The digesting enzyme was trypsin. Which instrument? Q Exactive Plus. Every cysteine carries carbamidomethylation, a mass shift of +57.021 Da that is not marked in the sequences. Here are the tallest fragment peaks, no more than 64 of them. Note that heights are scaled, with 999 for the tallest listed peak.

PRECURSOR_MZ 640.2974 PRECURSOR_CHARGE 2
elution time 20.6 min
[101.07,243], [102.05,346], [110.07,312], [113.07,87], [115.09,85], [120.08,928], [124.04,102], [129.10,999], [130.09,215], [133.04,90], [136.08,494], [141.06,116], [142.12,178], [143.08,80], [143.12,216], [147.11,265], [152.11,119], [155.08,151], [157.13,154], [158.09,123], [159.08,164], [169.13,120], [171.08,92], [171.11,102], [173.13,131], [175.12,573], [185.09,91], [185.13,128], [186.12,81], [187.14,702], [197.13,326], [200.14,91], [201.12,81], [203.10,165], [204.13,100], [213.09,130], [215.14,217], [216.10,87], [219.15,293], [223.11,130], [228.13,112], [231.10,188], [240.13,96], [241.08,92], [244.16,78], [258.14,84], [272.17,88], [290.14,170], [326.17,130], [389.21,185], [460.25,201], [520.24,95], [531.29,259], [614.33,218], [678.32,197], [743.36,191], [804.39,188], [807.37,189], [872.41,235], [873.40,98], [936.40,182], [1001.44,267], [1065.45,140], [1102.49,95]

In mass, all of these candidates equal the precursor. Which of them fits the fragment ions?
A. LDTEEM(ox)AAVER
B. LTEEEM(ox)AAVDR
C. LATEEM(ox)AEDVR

(B)

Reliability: firm
Explained peaks: 175.12 is y1+, 290.14 is y2+, 389.21 is y3+, 460.25 is y4+, 531.29 is y5+, 678.32 is y6+, 807.37 is y7+, 936.40 is y8+, 1065.45 is y9+, 215.14 is b2+, 158.09 is y1-NH3+, 614.33 is y6-CH4SO+, 743.36 is y7-CH4SO+, 872.41 is y8-CH4SO+, 1001.44 is y9-CH4SO+, 1102.49 is y10-CH4SO+, 197.13 is b2-H2O+, 326.17 is b3-H2O+, 187.14 is a2+, 102.05 is imm. E